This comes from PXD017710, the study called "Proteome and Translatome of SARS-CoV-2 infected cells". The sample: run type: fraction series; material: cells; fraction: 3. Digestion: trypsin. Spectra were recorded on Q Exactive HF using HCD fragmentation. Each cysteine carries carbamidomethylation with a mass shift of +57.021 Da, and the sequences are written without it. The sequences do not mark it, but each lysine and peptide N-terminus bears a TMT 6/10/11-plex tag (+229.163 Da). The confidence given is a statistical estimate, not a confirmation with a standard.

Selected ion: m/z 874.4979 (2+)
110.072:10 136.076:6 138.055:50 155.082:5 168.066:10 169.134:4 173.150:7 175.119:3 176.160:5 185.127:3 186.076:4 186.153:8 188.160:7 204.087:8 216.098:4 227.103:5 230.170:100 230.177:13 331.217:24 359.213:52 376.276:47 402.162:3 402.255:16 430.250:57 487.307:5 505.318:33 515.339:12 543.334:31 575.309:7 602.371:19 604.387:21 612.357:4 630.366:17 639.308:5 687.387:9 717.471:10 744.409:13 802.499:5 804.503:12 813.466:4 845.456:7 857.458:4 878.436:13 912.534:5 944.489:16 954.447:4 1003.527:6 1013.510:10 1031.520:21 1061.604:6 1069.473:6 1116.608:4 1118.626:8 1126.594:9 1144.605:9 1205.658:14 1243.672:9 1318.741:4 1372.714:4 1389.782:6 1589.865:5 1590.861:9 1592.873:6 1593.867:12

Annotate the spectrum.
185.13 is int AL, 230.17 is cleaved tag, 331.22 is a1, 359.21 is b1, 376.28 is y1, 402.26 is a2, 430.25 is b2, 487.31 is y2-H2O, 505.32 is y2, 515.34 is a3, 543.33 is b3, 602.37 is a4, 604.39 is y3, 612.36 is b4-H2O, 630.37 is b4, 687.39 is b5, 717.47 is y4, 744.41 is b6, 804.50 is y5, 944.49 is b8, 1003.53 is a9, 1013.51 is b9-H2O, 1031.52 is b9, 1061.60 is y8, 1116.61 is a10, 1118.63 is y9, 1126.59 is b10-H2O, 1144.61 is b10, 1205.66 is y10, 1243.67 is b11, 1318.74 is y11, 1372.71 is b12, 1389.78 is y12

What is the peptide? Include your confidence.
EALSGGEASLVEK (prob. 99%)